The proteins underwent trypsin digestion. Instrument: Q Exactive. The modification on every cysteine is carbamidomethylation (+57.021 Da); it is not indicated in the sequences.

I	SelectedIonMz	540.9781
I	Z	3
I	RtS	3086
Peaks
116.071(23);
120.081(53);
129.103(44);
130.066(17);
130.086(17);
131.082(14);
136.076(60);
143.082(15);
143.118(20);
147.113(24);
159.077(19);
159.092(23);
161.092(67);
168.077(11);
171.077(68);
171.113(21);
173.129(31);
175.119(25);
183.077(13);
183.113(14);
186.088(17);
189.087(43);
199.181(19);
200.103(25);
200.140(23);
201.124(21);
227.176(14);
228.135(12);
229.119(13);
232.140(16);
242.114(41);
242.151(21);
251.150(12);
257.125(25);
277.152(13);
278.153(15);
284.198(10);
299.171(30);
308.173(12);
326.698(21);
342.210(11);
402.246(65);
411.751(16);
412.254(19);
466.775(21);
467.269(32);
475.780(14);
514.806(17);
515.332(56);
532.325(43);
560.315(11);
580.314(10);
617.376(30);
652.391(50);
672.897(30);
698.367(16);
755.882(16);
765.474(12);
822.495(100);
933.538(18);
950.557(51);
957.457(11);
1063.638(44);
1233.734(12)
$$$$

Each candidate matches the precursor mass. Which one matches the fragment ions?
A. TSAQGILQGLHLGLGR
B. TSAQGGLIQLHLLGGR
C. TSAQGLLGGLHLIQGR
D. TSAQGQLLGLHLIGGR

TSAQGILQGLHLGLGR, option A. Matched ions (b and y): 16 for A, 10 for B, 9 for C and 12 for D.

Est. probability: 0.99
Assigned peaks: 131.08: int SA-CO, 143.12: int GI-CO, 159.08: int SA, 161.09: a2, 171.08: b2-H2O, 171.11: int GI, 175.12: y1, 186.09: int QG, 189.09: b2, 199.18: int IL-CO, 200.10: int AQ, 227.18: int IL, 228.14: int GLG, 232.14: y2, 242.11: b3-H2O, 242.15: int LQ, 251.15: int LH, 257.13: int AQG, 284.20: int GIL, 299.17: int QGI, 308.17: int GLH, 326.70: y6^2, 402.25: y4, 411.75: y8^2, 412.25: int QGIL, 467.27: y9-NH3^2, 475.78: y9^2, 515.33: y5, 532.33: y10^2, 617.38: y12^2, 652.39: y6, 672.90: y13-NH3^2, 765.47: y7, 822.50: y8, 950.56: y9, 1063.64: y10, 1233.73: y12